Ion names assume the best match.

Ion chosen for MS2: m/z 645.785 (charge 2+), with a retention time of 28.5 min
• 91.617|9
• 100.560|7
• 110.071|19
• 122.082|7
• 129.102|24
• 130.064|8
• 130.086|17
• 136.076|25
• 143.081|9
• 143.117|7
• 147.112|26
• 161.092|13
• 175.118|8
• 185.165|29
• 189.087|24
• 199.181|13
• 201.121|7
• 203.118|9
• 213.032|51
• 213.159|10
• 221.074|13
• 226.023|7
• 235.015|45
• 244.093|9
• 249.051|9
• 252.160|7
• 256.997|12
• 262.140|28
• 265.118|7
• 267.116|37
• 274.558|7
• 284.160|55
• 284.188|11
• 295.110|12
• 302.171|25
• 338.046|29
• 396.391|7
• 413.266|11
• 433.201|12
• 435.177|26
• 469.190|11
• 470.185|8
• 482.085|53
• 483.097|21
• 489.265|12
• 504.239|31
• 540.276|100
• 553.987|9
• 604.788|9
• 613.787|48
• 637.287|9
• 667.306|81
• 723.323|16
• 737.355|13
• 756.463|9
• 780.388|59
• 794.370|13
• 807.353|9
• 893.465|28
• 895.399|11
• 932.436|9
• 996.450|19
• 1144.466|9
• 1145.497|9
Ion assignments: y1 (147.112), y2 (262.140), y4 (489.265), y6 (723.323), y7 (794.370), y8 (895.399), y9 (996.450), b2 (295.110), b10 (1144.466), y1-H2O (129.102), y1-NH3 (130.086), a2 (267.116), p-CH4SO++ (613.787)
Possible sequences: {"M[Oxidation]FTTAPDQVDK + a sodium ion in place of a proton (+21.982 Da) (site open)": "very likely, 90%"}
From protein: Ceruloplasmin (Cp, Q61147); Position in protein: 594-604; Species: Mus musculus; Neutral mass: 1289.555 Da

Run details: organism=Mus musculus. Experimental condition: material: cerebrospinal fluid; extract: ENRICH-iST bead enrichment. Enzymatic digestion was performed using trypsin. Measurements were performed with Q Exactive as the instrument.